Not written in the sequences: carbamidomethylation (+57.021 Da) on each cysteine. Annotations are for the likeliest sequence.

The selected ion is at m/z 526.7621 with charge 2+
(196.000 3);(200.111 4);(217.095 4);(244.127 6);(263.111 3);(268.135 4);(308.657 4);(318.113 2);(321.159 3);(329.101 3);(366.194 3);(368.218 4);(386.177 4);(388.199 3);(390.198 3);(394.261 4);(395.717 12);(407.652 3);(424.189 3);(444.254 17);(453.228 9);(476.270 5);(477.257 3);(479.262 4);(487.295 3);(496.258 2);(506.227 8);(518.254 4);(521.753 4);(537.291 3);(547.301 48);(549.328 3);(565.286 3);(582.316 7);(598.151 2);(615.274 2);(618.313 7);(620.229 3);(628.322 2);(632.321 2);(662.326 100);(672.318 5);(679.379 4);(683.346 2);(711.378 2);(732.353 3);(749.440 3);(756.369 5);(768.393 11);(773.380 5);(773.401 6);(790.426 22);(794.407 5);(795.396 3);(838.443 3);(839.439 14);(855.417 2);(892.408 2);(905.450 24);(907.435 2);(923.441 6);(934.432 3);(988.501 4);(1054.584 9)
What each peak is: {"y4": 547.301, "y7": 905.450, "y7++": 453.228, "b4": 506.227, "b5": 662.326, "b2-H2O": 217.095, "b6-H2O": 773.380, "prec-NH3++": 518.254}
Putative peptide: FSRDRESR (about even)
Neutral mass: 1051.510 Da

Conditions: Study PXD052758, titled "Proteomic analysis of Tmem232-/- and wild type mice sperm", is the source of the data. The sample was sourced from Mus musculus. Recorded for this sample: material: sperm from caudal epididymis; time: 8 weeks old; multiplexed genotypes: Tmem232 knockout and wild type. Proteolytic enzyme: trypsin. Instrument: timsTOF Pro. Multiply charged fragments may be listed at their singly charged m/z, since the data were charge-deconvoluted.